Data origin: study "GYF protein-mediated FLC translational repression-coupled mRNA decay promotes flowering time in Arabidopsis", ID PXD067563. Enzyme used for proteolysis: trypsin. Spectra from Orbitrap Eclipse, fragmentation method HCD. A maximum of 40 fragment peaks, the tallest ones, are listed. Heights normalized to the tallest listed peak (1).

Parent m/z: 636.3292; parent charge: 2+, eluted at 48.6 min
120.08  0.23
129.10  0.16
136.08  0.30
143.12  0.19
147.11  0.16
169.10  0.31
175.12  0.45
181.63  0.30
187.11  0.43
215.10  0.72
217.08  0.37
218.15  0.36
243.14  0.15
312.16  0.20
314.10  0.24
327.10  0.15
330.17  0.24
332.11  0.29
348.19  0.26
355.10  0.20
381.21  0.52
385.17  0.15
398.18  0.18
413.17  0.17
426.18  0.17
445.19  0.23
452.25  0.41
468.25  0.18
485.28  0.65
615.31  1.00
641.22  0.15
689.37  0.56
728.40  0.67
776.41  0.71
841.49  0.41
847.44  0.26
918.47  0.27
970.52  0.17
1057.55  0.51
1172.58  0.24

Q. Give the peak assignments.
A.
129.10  y1-H2O
136.08  imm(Y)
147.11  y1
187.11  a2
215.10  b2
217.08  internal SE
218.15  y2
312.16  internal SEL-H2O
314.10  internal DSE-H2O
330.17  internal SEL
332.11  internal DSE
348.19  internal IYA
381.21  y3
413.17  b4-H2O
445.19  internal DSEL
452.25  y4
615.31  y5
728.40  y6
841.49  y7
970.52  y8
1057.55  y9
1172.58  y10

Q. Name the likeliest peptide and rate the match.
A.
#1 VDSELIYAYAK: 0.99